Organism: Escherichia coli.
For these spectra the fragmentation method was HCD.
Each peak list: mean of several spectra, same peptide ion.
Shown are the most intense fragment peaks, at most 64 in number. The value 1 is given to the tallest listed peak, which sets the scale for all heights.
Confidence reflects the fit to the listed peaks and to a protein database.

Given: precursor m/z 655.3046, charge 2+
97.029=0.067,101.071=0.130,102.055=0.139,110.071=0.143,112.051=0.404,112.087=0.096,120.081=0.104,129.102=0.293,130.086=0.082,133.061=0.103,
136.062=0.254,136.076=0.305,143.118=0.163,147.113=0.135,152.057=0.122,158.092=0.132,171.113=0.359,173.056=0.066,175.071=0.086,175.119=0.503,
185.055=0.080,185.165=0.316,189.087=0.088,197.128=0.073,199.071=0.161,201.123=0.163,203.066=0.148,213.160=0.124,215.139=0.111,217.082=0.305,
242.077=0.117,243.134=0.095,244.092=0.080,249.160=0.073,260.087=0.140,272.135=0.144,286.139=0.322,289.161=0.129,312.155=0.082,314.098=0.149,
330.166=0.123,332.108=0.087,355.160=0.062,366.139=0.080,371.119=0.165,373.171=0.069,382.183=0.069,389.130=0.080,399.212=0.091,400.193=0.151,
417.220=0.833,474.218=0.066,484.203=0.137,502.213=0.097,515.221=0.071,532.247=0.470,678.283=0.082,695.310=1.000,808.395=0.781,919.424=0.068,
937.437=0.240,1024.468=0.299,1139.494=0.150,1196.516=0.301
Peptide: LGDSELYDQNR
Chance of being right: 99%
Other contenders: -
Mods: none
Monoisotopic mass: 1308.5946 Da
Peak labels:
97.029=0.067 none,101.071=0.130 immonium Q,102.055=0.139 immonium E,110.071=0.143 none,112.051=0.404 none,112.087=0.096 immonium R-NH3,120.081=0.104 none,129.102=0.293 none,130.086=0.082 none,133.061=0.103 none,
136.062=0.254 none,136.076=0.305 immonium Y,143.118=0.163 a2,147.113=0.135 none,152.057=0.122 none,158.092=0.132 y1-NH3,171.113=0.359 b2,173.056=0.066 internal GD,175.071=0.086 internal DS-CO,175.119=0.503 y1,
185.055=0.080 internal DS-H2O,185.165=0.316 none,189.087=0.088 internal SE-CO,197.128=0.073 none,199.071=0.161 internal SE-H2O,201.123=0.163 none,203.066=0.148 internal DS,213.160=0.124 none,215.139=0.111 internal EL-CO,217.082=0.305 internal SE,
242.077=0.117 internal GDS-H2O,243.134=0.095 internal EL,244.092=0.080 internal DQ,249.160=0.073 none,260.087=0.140 internal GDS,272.135=0.144 y2-NH3,286.139=0.322 b3,289.161=0.129 y2,312.155=0.082 internal SEL-H2O,314.098=0.149 internal DSE-H2O,
330.166=0.123 internal SEL,332.108=0.087 internal DSE,355.160=0.062 b4-H2O,366.139=0.080 none,371.119=0.165 none,373.171=0.069 b4,382.183=0.069 none,389.130=0.080 internal GDSE,399.212=0.091 y3-H2O,400.193=0.151 y3-NH3,
417.220=0.833 y3,474.218=0.066 a5,484.203=0.137 b5-H2O,502.213=0.097 b5,515.221=0.071 y4-NH3,532.247=0.470 y4,678.283=0.082 y5-NH3,695.310=1.000 y5,808.395=0.781 y6,919.424=0.068 y7-H2O,
937.437=0.240 y7,1024.468=0.299 y8,1139.494=0.150 y9,1196.516=0.301 y10